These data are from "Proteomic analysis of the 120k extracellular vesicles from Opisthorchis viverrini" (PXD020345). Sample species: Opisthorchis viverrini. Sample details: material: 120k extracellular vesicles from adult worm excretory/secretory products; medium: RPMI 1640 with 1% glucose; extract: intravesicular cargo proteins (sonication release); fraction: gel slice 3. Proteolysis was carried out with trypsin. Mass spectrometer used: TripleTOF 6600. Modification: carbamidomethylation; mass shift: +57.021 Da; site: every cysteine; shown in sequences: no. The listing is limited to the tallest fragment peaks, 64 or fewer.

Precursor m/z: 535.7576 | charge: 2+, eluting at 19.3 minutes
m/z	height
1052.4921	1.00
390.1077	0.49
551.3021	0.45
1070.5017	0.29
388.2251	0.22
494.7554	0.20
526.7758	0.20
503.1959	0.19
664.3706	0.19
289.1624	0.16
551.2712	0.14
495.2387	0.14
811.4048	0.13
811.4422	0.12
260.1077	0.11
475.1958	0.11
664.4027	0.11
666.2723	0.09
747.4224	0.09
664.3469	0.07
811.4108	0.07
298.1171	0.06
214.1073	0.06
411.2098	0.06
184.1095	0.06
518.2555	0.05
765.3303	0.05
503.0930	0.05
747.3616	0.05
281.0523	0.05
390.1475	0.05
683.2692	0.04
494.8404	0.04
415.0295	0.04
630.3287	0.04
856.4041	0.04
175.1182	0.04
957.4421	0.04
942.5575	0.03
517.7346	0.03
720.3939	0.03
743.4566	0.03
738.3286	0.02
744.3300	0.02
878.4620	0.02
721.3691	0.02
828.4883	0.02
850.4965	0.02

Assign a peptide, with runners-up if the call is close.
QMM(ox)IYVNR, 99%

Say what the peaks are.
y1 = 175.1182; b2 = 260.1077; y2 = 289.1624; y3 = 388.2251; b3-NH3 = 390.1077; b4-NH3 = 503.1959; y4 = 551.3021; y5 = 664.3706; b5-NH3 = 666.2723; b5 = 683.2692; y6-CH4SO = 747.4224; b6-NH3 = 765.3303; y6 = 811.4108; y7-CH4SO = 878.4620; prec = 1070.5017

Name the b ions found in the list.
b2 and b5.

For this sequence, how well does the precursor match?
Calculated m/z: 535.7597; error: -3.9 ppm.

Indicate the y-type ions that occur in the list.
y1, y2, y3, y4, y5 and y6.